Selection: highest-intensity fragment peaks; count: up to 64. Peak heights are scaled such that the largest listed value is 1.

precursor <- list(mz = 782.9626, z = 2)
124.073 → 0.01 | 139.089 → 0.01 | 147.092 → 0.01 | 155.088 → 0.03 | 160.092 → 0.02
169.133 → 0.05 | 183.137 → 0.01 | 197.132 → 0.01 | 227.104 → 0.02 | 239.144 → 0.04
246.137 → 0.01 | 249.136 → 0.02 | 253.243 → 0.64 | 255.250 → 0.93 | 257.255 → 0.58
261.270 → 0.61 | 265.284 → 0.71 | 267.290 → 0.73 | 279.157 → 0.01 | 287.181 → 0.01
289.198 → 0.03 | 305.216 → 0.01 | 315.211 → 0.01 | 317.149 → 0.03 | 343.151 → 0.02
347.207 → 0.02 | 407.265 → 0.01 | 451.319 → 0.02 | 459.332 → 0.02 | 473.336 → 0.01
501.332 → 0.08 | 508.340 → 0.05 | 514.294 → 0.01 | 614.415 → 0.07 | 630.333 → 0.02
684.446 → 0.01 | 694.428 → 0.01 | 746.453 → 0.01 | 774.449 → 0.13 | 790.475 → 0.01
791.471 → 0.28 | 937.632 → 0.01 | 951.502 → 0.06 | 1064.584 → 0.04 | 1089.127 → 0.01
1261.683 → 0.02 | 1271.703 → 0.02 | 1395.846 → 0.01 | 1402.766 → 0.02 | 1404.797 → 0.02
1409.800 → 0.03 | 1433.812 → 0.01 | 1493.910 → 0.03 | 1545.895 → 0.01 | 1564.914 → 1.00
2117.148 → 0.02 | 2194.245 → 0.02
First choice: (+304.21)-PVLC(+57.02)PWGK(+304.21) [fairly high, 90%]
Theoretical neutral mass: 1563.9093 Da
Backbone bonds with an ion: 5 of 7
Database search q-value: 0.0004
Matched peaks:
451.32,y1
508.34,y2
791.47,y4
951.50,y5
1064.58,y6
501.33,b2
614.42,b3
774.45,b4
473.34,a2
746.45,a4
1564.91,precursor
305.22,tag ion

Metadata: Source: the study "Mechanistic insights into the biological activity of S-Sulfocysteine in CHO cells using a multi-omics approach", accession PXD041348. Species sampled: Cricetulus griseus. Sample conditions: run type: fraction series; strain: CHO-K1 GS; material: cells; extract: tryptic peptides, high pH reversed-phase fraction; fraction: fraction 4. The digesting enzyme was trypsin. MS/MS acquired on timsTOF Pro.